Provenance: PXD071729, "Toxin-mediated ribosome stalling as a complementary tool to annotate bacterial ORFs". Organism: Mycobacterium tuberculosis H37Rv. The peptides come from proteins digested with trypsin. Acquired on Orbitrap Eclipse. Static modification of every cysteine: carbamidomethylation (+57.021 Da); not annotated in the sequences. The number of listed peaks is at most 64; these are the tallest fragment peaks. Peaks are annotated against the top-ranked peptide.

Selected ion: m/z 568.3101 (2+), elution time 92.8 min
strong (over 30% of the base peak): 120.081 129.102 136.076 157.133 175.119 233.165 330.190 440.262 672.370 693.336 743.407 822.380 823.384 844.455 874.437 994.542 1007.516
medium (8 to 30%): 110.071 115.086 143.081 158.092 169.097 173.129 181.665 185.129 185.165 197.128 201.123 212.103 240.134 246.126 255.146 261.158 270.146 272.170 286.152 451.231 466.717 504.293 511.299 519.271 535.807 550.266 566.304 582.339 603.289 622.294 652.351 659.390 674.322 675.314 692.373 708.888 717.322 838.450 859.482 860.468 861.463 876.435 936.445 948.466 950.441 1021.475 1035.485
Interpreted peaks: 175.119 is y1 +R, 672.370 is y6, 743.407 is y7 +A, 844.455 is y8 +T, 1007.516 is y9 +Y, 158.092 is y1-NH3, 270.146 is internal TAP, 136.076 is immonium Y
Candidate sequences:
1. KYTAPEISAR (confidence 99%)
Modified residues: none | Elemental formula: C50H82N14O16 | Error: +2.0 ppm | Intensity explained: 24% | Backbone bonds with an ion: 5 of 9 | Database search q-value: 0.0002 | Neutral mass: 1134.606 Da | Residues whose order the peaks leave open: P5-A9
Further peaks fit a co-eluting peptide: STVITAHGVQQAAPAPR (3+), giving 272.170 is y2, 440.262 is y4, 511.299 is y5, 582.339 is y6, 838.450 is y8, 994.542 is y10